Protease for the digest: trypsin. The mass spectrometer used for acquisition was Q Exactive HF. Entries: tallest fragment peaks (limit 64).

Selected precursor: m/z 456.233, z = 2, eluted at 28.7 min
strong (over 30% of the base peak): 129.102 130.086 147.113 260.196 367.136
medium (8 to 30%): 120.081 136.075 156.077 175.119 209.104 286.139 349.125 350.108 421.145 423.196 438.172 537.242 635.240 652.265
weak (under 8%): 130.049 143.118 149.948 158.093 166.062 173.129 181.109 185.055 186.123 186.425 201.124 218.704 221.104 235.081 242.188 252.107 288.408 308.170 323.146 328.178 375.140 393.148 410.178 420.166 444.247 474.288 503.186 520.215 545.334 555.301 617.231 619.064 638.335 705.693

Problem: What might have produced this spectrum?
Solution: {"NHDDGLIK": "95%"}

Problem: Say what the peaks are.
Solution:
129.102 → y1-H2O
147.113 → y1
260.196 → y2
130.086 → y1-NH3
367.136 → b3
350.108 → b3-NH3
349.125 → b3-H2O
652.265 → b6
286.139 → internal DGL
635.240 → b6-NH3
252.107 → b2
545.334 → y5
242.188 → y2-H2O
235.081 → b2-NH3

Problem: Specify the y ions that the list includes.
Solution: y1, y2 and y5.

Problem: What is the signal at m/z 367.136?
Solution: Identity of m/z 367.136: b3 - the first 3 residues (NHD), charge 1+.

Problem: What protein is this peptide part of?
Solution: Zn(2)-C6 fungal-type domain-containing protein (An01g12120, A0AAJ6VP28, Aspergillus niger), residues 596 to 603; the same sequence is also encoded elsewhere (other genes: 2).

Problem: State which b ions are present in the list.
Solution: b2, b3 and b6.